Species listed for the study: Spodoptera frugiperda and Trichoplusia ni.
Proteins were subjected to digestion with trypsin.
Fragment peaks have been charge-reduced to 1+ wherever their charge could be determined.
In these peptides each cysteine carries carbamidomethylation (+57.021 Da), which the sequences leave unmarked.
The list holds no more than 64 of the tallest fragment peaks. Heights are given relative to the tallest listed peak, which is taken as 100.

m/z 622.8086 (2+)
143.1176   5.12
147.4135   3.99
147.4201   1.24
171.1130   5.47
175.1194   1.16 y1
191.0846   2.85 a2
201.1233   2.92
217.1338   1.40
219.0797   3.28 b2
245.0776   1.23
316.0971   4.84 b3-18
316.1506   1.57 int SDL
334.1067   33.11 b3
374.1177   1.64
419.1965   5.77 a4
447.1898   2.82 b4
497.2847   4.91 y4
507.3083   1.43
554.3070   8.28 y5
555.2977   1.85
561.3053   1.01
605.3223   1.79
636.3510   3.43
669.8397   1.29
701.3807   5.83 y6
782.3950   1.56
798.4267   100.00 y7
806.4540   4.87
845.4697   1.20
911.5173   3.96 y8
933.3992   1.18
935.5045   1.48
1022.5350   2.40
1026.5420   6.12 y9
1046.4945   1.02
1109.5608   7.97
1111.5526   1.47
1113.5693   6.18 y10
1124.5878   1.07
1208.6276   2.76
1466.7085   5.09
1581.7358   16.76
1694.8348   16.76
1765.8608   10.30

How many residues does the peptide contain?
11 residues.

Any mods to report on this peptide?
Negative.

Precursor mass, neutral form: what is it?
Applying (m/z − 1.00728) × 2 yields 1243.603 Da.

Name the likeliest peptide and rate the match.
1. MSDLPFGPPQR 99%

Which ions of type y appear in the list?
y1, y4, y5, y6, y7, y8, y9 and y10.

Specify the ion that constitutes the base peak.
The ion observed at m/z 798.4267 is y7. It represents the last 7 residues (PFGPPQR), charge 1+.

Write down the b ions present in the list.
b2, b3 and b4.